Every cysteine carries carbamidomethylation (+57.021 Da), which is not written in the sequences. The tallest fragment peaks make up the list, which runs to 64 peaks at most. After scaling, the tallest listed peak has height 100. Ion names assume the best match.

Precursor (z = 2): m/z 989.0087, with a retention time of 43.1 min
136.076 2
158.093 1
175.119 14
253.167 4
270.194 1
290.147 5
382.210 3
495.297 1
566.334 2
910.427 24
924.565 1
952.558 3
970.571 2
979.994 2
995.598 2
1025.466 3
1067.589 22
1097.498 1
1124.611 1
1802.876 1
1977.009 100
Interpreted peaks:
1977.009,prec
910.427,y8
1067.589,b10
175.119,y1
290.147,y2
253.167,b2-NH3
952.558,b9
1025.466,y9
382.210,b3-NH3
566.334,b5-NH3
136.076,immonium Y
979.994,prec-H2O++
1802.876,b17
158.093,y1-NH3
270.194,b2
1124.611,b11
924.565,a9
495.297,b4-NH3
Candidate: IRELAVQAAN[+0.9840]GIYSAEDR
Match confidence: about even
Lower-ranked matches: LRELAVQAAN[+0.9840]GIYSAEDR (about even)
Leucine and isoleucine cannot be told apart here.

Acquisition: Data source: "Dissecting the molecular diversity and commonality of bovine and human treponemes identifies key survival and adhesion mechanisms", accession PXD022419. The sample: material: cell pellet. Cleaved with trypsin. Measured on Q Exactive.